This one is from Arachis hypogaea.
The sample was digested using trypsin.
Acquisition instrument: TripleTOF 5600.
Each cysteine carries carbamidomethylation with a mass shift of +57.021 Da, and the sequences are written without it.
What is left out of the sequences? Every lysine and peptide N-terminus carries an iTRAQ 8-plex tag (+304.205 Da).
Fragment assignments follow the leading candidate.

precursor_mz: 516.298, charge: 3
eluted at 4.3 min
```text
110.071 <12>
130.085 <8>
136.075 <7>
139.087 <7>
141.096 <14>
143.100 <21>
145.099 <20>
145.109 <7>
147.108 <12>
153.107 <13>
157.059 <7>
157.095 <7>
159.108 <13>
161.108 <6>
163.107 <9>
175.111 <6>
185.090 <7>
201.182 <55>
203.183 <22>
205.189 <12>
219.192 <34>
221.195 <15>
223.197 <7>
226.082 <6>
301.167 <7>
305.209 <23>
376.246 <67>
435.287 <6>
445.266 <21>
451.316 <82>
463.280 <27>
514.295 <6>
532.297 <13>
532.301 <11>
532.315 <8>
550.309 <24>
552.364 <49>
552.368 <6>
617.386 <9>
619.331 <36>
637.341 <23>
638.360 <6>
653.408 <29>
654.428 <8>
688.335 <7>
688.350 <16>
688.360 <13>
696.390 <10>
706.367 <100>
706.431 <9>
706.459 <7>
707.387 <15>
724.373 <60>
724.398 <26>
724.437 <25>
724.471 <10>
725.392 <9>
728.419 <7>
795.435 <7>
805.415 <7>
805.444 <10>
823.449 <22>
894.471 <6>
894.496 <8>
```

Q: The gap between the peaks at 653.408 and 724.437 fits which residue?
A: The match is alanine (A): gap 71.029, residue mass 71.037.

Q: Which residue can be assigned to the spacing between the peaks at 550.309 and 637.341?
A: Gap 87.032: serine (S), residue mass 87.032.

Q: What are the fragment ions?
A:
y1 451.316
y2 552.364
y3 653.408
y4 724.437
b1 376.246
b2 463.280
b3 550.309
b4 637.341
b5 724.373
b6 823.449
b7 894.471
y4-H2O 706.431
b2-H2O 445.266
b3-H2O 532.301
b4-H2O 619.331
b5-H2O 706.367
b6-H2O 805.415
a2 435.287
intact tag 305.209

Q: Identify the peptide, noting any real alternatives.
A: {"ASSSSVATTK": "very strong, 99%"}

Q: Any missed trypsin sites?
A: Count: 0.

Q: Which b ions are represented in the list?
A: b1, b2, b3, b4, b5, b6 and b7.

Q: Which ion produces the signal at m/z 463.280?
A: m/z 463.280 = b2; the first 2 residues (AS), charge 1+.

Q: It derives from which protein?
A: Complex III subunit II (Ahy_A03g014535, A0A445DY18), residues 27 to 36 (not unique: other genes encoding it, 1).